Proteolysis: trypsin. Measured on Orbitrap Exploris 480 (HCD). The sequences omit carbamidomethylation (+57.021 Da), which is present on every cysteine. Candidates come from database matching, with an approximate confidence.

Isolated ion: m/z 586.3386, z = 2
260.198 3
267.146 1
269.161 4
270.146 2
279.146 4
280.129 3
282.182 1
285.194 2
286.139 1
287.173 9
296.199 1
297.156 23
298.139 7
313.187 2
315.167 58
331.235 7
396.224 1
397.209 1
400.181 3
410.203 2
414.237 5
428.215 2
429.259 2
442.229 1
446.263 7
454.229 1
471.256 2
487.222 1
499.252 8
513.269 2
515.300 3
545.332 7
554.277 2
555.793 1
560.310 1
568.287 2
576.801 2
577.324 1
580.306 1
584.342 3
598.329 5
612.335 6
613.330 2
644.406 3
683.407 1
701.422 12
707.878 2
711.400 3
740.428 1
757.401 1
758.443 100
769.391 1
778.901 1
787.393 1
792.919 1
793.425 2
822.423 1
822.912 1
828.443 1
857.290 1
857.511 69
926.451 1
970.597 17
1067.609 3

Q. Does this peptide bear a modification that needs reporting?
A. No, nothing to report.

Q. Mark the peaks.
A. 260.20 is y2 | 286.14 is int. VDA | 287.17 is a3 | 297.16 is b3-H2O | 298.14 is b3-NH3 | 313.19 is int. VGGV | 315.17 is b3 | 331.24 is y3 | 396.22 is b4-H2O | 397.21 is b4-NH3 | 414.24 is b4 | 429.26 is y9(2+) | 446.26 is y4 | 454.23 is b5-NH3 | 471.26 is b5 | 545.33 is y5 | 644.41 is y6 | 683.41 is y7-H2O | 701.42 is y7 | 740.43 is y8-H2O | 758.44 is y8 | 857.51 is y9 | 970.60 is y10

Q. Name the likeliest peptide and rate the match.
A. NSLVGGVVDAIK
Estimated confidence: 99%

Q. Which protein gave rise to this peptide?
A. DUF676 domain-containing protein (MXAN_6207, Q1CZ35), residues 41 to 52.

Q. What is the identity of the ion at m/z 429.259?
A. The annotation at m/z 429.259 is y9(2+), which stands for the last 9 residues (VGGVVDAIK), charge 2+.